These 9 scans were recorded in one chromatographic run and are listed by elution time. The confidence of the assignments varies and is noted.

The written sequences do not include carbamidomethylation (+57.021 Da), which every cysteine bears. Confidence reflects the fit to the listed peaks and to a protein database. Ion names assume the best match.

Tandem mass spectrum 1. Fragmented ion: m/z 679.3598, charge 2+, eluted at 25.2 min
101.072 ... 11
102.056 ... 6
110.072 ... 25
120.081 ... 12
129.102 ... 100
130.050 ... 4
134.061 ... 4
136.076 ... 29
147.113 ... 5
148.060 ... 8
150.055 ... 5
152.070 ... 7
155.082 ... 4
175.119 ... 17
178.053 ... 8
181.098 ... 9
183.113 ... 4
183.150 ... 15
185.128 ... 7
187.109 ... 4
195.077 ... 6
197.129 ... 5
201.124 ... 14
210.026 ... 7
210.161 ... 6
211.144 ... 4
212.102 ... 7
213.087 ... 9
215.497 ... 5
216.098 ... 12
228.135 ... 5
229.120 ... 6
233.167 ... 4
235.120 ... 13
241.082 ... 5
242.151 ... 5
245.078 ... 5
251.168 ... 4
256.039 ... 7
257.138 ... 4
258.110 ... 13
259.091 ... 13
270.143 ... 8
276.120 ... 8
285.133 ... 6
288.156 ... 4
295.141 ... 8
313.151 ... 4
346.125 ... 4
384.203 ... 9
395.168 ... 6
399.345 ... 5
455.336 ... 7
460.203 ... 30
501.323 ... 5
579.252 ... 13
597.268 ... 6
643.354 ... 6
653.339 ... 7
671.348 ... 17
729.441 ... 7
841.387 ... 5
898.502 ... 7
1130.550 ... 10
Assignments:
y(1)+ +E	148.06
y(2)+ +Q	276.12
y(4)+ +PS	460.20
y(5)+ +H	597.27
y(10)+	1130.55
y(1)-H2O+	130.05
y(2)-H2O+	258.11
y(2)-NH3+	259.09
y(3)-NH3+	346.13
y(5)-H2O+	579.25
b(2)-H2O+	210.16
b(2)-NH3+	211.14
int(VTS-H2O)	270.14
int(VTS)	288.16
int(PSQ-H2O)	295.14
int(PSQ)	313.15
int(VFH)	384.20
imm Q	101.07
imm E	102.06
imm H	110.07
imm F	120.08
Interpretation: KVTSVVFHPSQE
Assignment confidence: 0.90
Close rivals: none
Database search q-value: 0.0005

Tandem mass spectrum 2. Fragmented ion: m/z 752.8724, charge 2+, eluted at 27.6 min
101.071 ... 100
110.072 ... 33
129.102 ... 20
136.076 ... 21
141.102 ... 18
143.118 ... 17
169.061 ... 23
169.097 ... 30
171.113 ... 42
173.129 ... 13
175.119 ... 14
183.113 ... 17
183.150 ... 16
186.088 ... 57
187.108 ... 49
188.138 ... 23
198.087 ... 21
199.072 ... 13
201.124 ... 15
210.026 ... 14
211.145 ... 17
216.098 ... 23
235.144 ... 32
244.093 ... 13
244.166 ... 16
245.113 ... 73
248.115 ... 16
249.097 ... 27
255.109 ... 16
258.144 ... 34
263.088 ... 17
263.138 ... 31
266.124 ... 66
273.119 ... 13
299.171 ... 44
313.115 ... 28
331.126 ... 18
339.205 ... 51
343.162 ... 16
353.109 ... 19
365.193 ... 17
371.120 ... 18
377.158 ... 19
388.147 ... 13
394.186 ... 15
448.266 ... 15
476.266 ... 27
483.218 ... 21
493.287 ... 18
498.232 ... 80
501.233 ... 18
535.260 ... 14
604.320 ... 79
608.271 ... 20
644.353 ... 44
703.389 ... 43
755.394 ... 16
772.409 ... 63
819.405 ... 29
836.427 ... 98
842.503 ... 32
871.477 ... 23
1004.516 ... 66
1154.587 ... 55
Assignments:
y(4)+	498.23
y(7)+ +PLQ	836.43
y(9)+ +PA	1004.52
b(2)+ +LG	171.11
b(3)+ +Q	299.17
b(5)+ +SD	501.23
y(3)-H2O+	343.16
y(7)-NH3+	819.41
b(5)-H2O+	483.22
a(2)+	143.12
int(GQS-H2O)	255.11
int(GQS)	273.12
int(QSD-H2O)	313.12
int(QSD)	331.13
int(PLQ)	339.21
int(HQV)	365.19
int(GQSD)	388.15
int(QHQ)	394.19
int(PLQH)	476.27
int(PLQHQ)	604.32
int(PAPLQH)	644.35
int(PLQHQV)	703.39
imm Q	101.07
imm H	110.07
Interpretation: LGQSDPAPLQHQVD
Assignment confidence: 0.80
Close rivals: none

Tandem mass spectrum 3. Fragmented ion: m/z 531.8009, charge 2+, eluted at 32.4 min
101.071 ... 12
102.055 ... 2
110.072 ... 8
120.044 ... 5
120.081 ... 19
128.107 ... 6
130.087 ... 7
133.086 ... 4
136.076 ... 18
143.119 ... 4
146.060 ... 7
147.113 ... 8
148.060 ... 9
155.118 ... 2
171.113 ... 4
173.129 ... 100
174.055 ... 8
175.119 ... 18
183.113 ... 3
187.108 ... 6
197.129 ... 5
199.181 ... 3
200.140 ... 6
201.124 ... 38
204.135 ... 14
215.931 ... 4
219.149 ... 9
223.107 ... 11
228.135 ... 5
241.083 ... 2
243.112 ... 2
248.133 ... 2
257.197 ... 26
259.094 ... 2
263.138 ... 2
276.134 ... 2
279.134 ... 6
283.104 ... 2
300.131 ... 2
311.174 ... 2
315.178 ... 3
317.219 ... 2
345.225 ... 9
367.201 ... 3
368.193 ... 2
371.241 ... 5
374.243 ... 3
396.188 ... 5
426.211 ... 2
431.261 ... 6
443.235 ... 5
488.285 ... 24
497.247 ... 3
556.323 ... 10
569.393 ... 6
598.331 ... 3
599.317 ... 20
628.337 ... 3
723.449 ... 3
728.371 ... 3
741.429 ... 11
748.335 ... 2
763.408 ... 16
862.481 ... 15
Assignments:
y(1)+ +K	147.11
y(2)+ +G	204.14
y(3)+ +L	317.22
y(4)+ +G	374.24
y(5)+ +G	431.26
y(6)+ +G	488.29
y(8)+ +FQ	763.41
y(9)+ +V	862.48
b(2)+ +TV	201.12
y(1)-NH3+	130.09
y(2)-NH3+	187.11
y(7)-NH3+	599.32
b(2)-H2O+	183.11
b(8)-H2O+	728.37
a(2)+	173.13
int(GL-CO)	143.12
int(GL)	171.11
int(GGL)	228.14
int(FQ)	276.13
int(QGGG)	300.13
imm Q	101.07
imm F	120.08
Interpretation: TVVFQGGGLGK
Assignment confidence: 0.99
Close rivals: none
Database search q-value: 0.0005

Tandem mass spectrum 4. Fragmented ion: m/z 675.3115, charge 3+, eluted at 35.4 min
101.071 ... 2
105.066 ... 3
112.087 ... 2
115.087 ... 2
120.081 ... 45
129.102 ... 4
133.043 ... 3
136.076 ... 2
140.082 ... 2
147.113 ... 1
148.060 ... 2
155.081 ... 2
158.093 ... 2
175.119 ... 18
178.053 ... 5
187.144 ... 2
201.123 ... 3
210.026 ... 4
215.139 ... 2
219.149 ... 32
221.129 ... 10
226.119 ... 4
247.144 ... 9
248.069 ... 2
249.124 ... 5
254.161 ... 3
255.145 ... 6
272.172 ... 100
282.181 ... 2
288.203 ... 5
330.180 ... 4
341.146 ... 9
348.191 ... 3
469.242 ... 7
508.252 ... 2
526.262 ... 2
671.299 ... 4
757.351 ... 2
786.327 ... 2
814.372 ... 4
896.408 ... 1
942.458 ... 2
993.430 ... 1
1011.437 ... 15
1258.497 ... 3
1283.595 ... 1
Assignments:
y(1)+ +R	175.12
y(2)+ +P	272.17
y(7)+	757.35
y(8)+ +G	814.37
y(9)+ +K	942.46
b(2)+ +FV	247.14
b(3)+ +T	348.19
b(8)+	896.41
y(1)-NH3+	158.09
y(2)-H2O+	254.16
y(2)-NH3+	255.15
b(3)-H2O+	330.18
a(2)+	219.15
int(PG)	155.08
int(VT)	201.12
int(TF-CO)	221.13
int(PGA)	226.12
int(SC)	248.07
int(TF)	249.12
int(PGAD)	341.15
int(PGADK)	469.24
int(PGADKG)	526.26
imm R-NH3	112.09
imm F	120.08
imm C(cam)	133.04
Interpretation: FVTFSCPGADKGPASDDPR
Assignment confidence: 0.90
Close rivals: none
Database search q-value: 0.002

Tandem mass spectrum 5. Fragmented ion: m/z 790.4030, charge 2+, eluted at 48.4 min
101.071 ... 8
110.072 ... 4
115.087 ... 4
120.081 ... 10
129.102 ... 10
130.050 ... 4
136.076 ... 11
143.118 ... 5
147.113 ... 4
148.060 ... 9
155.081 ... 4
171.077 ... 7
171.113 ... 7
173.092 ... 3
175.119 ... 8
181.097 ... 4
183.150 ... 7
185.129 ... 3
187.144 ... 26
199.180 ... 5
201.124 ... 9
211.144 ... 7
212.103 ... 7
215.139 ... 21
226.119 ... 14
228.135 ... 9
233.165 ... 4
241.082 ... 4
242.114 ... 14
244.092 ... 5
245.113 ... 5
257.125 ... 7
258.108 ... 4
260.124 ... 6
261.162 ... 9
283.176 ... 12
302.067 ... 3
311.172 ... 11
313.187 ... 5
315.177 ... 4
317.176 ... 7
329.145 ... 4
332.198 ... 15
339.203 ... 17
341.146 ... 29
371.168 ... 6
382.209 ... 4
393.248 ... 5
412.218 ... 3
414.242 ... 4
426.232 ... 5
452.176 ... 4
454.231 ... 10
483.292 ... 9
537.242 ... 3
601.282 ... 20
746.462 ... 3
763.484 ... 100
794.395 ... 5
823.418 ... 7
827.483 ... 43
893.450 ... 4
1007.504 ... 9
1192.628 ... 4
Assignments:
y(1)+ +E	148.06
y(5)+	601.28
b(3)+ +TSA	260.12
y(1)-H2O+	130.05
b(2)-H2O+	171.08
b(3)-H2O+	242.11
imm Q	101.07
Interpretation: TSAAPGGVPLQPQDLE
Assignment confidence: 0.55
Close rivals: none

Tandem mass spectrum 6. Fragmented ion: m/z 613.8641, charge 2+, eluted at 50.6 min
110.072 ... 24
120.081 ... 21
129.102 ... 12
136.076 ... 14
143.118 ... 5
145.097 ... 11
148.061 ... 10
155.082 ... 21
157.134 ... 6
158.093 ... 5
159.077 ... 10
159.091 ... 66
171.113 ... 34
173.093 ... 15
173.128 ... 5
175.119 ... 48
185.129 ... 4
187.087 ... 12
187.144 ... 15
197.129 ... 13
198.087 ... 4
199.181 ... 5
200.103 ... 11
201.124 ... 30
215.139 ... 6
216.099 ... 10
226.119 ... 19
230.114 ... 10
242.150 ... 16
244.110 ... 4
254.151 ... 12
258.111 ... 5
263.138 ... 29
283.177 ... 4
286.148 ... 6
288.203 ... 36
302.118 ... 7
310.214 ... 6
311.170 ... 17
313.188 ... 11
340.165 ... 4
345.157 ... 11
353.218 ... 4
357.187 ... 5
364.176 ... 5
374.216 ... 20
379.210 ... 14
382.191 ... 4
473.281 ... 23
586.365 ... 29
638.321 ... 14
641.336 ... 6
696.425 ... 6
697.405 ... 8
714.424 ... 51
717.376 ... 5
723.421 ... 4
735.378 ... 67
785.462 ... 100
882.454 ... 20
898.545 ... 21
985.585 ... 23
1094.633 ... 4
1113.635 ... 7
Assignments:
y(1)+ +R	175.12
y(3)+ +AQ	374.22
y(4)+ +V	473.28
y(5)+ +L	586.37
y(6)+ +Q	714.42
y(7)+ +A	785.46
y(8)+ +L	898.55
y(9)+ +S	985.59
y(11)+ +GA	1113.64
b(2)+ +LG	171.11
b(3)+ +A	242.15
y(1)-NH3+	158.09
y(2)-NH3+	286.15
y(3)-NH3+	357.19
y(6)-NH3+	697.41
b(4)-H2O+	311.17
a(2)+	143.12
int(GAS-H2O)	198.09
int(GAS)	216.10
int(LAQ)	313.19
Interpretation: LGASLAQLVAQR
Assignment confidence: 0.99
Close rivals: none
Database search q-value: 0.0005

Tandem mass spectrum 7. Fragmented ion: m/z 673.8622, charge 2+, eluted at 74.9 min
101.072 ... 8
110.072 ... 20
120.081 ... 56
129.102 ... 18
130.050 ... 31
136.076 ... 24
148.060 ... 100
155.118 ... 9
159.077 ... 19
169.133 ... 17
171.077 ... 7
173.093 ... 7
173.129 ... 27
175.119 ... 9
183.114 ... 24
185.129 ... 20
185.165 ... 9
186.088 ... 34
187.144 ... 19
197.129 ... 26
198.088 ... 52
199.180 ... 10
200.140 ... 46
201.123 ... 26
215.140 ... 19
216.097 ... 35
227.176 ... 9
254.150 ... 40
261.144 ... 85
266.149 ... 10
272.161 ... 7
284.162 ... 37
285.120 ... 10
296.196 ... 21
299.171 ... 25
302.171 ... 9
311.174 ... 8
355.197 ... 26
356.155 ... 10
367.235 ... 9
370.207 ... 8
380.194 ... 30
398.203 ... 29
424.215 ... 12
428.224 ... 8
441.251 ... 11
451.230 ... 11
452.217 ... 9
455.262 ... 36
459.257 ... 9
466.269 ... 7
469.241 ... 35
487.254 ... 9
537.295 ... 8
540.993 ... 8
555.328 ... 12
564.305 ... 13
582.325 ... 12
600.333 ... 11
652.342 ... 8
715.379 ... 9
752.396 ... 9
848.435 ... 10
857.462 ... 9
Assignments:
y(1)+ +E	148.06
y(2)+ +L	261.14
b(2)+ +AS	159.08
b(3)+ +G	216.10
b(6)+ +ASI	487.25
b(7)+ +L	600.33
y(1)-H2O+	130.05
b(3)-H2O+	198.09
b(5)-H2O+	356.16
b(6)-H2O+	469.24
b(7)-H2O+	582.33
a(6)+	459.26
int(ASI-H2O)	254.15
int(ASI)	272.16
int(LST-H2O)	284.16
int(LAN)	299.17
int(LST)	302.17
Interpretation: ASGASILSTLANLE
Assignment confidence: 0.85
Close rivals: none
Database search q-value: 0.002

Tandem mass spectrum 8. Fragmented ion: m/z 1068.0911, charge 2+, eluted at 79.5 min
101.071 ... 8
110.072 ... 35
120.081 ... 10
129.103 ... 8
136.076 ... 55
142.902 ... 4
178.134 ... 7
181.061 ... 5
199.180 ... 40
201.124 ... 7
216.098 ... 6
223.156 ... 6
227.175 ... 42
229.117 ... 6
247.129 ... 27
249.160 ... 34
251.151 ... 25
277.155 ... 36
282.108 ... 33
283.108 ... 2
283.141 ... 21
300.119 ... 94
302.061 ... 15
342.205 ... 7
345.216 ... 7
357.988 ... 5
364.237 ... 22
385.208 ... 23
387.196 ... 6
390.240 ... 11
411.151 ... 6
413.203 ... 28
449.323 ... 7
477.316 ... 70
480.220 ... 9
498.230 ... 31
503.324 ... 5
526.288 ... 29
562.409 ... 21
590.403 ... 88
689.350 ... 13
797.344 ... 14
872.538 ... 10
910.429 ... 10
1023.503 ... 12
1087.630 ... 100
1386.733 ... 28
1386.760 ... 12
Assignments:
y(2)+ +LD	247.13
b(2)+ +LL	227.18
b(4)+ +IH	477.32
b(5)+ +I	590.40
b(8)+ +PGQ	872.54
b(10)+ +SQ	1087.63
b(13)+ +PSD	1386.73
y(2)-H2O+	229.12
y(3)-H2O+	342.21
a(2)+	199.18
a(4)+	449.32
a(5)+	562.41
int(QS)	216.10
int(IH-CO)	223.16
int(LY-CO)	249.16
int(IH)	251.15
int(LY)	277.16
int(PSD-H2O)	282.11
int(PGQ)	283.14
int(PSD)	300.12
int(LIH)	364.24
int(LLY)	390.24
int(PSDL)	413.20
int(PGQSQ)	498.23
int(LLYI)	503.32
int(PSDLL)	526.29
int(PSDLLY)	689.35
imm Q	101.07
imm H	110.07
imm Y	136.08
Interpretation: LLIHIPGQSQPSDLLYILD
Assignment confidence: 0.90
Close rivals: none
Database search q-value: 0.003

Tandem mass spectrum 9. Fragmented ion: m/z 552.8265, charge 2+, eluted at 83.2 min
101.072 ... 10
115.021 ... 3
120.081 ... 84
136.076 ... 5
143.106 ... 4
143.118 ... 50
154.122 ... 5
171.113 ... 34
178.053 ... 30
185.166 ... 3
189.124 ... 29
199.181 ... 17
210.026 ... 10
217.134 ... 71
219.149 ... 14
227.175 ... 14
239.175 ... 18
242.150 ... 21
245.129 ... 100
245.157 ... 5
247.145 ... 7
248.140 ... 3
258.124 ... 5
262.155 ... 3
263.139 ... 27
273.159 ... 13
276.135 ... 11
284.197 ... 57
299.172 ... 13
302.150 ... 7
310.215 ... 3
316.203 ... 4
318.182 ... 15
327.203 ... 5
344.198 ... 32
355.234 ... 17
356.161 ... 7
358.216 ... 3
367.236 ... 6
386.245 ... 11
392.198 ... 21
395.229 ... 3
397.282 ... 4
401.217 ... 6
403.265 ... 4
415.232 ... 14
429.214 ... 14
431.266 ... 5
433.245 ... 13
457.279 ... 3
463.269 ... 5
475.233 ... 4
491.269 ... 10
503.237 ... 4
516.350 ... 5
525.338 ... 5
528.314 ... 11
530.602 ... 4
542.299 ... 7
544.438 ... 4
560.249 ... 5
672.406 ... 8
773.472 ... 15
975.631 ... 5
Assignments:
y(2)+ +VA	189.12
y(4)+ +PF	433.25
b(2)+ +GL	171.11
b(3)+ +L	284.20
b(4)+ +L	397.28
b(5)+ +Q	525.34
b(6)+ +F	672.41
y(3)-H2O+	318.18
y(4)-H2O+	415.23
a(2)+	143.12
int(PFV)	344.20
int(LLQ)	355.23
int(FPF)	392.20
int(FPFV)	491.27
imm Q	101.07
imm F	120.08
Interpretation: GLLLQFPFVA
Assignment confidence: 0.99
Close rivals: none
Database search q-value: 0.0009

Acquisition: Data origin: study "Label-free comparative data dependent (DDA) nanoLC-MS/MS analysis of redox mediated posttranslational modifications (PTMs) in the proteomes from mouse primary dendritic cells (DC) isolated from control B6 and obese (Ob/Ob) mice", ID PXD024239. Sample species: Mus musculus. Protein cleavage by trypsin. The spectra were recorded on Q Exactive HF.